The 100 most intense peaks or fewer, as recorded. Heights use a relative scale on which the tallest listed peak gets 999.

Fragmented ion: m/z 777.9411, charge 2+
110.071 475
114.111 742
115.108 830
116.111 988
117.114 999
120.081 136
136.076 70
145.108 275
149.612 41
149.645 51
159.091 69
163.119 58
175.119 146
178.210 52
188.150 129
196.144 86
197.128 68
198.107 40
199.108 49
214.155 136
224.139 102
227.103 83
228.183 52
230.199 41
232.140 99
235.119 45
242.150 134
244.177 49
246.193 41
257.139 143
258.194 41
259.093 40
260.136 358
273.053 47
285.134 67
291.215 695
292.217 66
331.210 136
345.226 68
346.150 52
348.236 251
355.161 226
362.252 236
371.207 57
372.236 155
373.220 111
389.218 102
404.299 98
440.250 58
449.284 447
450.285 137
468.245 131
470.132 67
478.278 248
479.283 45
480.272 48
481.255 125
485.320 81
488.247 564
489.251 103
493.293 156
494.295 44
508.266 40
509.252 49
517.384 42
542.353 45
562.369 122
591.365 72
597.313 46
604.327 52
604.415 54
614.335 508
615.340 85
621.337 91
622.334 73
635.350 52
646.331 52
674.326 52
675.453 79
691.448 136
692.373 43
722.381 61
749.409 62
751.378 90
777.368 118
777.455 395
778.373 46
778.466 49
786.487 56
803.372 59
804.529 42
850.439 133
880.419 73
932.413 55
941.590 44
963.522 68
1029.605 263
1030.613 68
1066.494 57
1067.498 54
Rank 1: QLFHPEQLITGK[iTRAQ4plex] (99%)
Modified residues: an iTRAQ 4-plex tag on K12
Formula: C69[13C]3H115N18[15N]O19
Precursor mass error: -0.7 ppm
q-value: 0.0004
Order not fixed by the main ion series: Q1-L2, P5-Q7
Annotated peaks:
117.114 → reporter ion
116.111 → reporter ion
115.108 → reporter ion
114.111 → reporter ion
291.215 → y1
110.071 → Imm-H
449.284 → y3
145.108 → tag ion
1029.605 → y8
348.236 → y2
355.161 → int. PEQ
450.285 → y3 iso1
120.081 → Imm-F
331.210 → y2-NH3
214.155 → a2
242.150 → b2
468.245 → int. PEQL
562.369 → y4
389.218 → b3
224.139 → b2-H2O
675.453 → y5
1030.613 → y8 iso1
292.217 → y1 iso1
371.207 → b3-H2O
786.487 → y6-NH3
604.327 → b10++
509.252 → b4-NH3
508.266 → b4-H2O

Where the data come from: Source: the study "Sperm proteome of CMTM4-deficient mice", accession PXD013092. The analysed material came from Mus musculus. Sample conditions: material: sperm; itraq mix: Cmtm4 knockout and wild type. Proteins were proteolysed with trypsin. What were the spectra measured on? Q Exactive.